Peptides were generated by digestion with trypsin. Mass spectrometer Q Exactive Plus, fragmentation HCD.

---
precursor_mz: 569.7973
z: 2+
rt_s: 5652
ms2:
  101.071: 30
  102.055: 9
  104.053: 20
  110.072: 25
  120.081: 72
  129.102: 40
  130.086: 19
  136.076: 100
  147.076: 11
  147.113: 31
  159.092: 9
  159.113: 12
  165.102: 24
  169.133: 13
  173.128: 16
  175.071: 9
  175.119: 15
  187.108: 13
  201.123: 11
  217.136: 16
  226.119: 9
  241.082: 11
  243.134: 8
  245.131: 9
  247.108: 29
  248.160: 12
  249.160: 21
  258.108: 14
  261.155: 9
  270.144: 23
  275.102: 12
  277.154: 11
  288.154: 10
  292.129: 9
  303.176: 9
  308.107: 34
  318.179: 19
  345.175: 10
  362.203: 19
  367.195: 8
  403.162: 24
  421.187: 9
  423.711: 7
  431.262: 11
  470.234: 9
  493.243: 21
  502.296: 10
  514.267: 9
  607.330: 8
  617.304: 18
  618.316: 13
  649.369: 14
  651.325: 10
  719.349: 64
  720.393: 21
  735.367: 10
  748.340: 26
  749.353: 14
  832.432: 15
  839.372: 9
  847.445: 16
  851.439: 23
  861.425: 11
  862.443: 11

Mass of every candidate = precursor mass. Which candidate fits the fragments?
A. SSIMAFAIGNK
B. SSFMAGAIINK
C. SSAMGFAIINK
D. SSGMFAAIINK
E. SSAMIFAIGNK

Selected: A, SSIMAFAIGNK.

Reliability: very strong, 99%
Annotation:
ion	m/z
y1	147.113
y2	261.155
y3	318.179
y4	431.262
y5	502.296
y6	649.369
y7	720.393
y8	851.439
b2	175.071
b3	288.154
y1-H2O	129.102
y1-NH3	130.086
b3-H2O	270.144
a2	147.076
internal MAFA	421.187
imm(M)	104.053
imm(F)	120.081